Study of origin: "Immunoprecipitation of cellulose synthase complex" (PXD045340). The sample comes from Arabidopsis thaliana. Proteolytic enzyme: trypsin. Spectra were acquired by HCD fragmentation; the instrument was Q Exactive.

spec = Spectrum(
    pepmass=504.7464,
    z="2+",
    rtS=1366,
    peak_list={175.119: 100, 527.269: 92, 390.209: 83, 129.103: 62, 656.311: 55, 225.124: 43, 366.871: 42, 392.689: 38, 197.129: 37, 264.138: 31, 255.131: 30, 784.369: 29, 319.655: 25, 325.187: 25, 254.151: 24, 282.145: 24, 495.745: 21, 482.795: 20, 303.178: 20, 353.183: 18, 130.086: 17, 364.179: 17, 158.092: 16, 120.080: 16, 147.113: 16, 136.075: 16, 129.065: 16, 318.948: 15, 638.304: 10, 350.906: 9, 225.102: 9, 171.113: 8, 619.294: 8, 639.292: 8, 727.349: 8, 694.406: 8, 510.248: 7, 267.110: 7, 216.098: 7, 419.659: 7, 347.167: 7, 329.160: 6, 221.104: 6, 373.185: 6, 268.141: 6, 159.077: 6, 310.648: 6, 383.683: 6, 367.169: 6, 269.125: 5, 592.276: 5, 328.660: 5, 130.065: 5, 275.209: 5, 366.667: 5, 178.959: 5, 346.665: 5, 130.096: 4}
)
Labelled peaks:
y1 +R	175.12
y2 +Q	303.18
y3 +S	390.21
y4 +H	527.27
y4++	264.14
y5 +E	656.31
y5++	328.66
y6 +A	727.35
y6++	364.18
y7 +G	784.37
y7++	392.69
b2 +[Gln->pyro-Glu]-QL	225.12
b3 +G	282.15
b4 +A	353.18
y1-NH3	158.09
y3-NH3	373.19
y4-NH3	510.25
y4-H2O++	255.13
y5-H2O	638.30
y5-NH3	639.29
y5-H2O++	319.66
y7-H2O++	383.68
a2	197.13
a3	254.15
a4	325.19
prec-H2O++	495.75
GA internal	129.07
LG internal	171.11
SQ internal	216.10
EH internal	267.11
Best candidate: [Gln->pyro-Glu]-QLGAEHSQR
P(correct): 99%
Close rivals: none
PTMs: cyclisation to pyroglutamate on the N-terminus
Elemental formula: C41H65N15O15
Monoisotopic mass: 1007.4785 Da
Cleavages seen: 7 of 8
Observed mass: 1007.478 Da
Stretches of unproven order: Q1-L2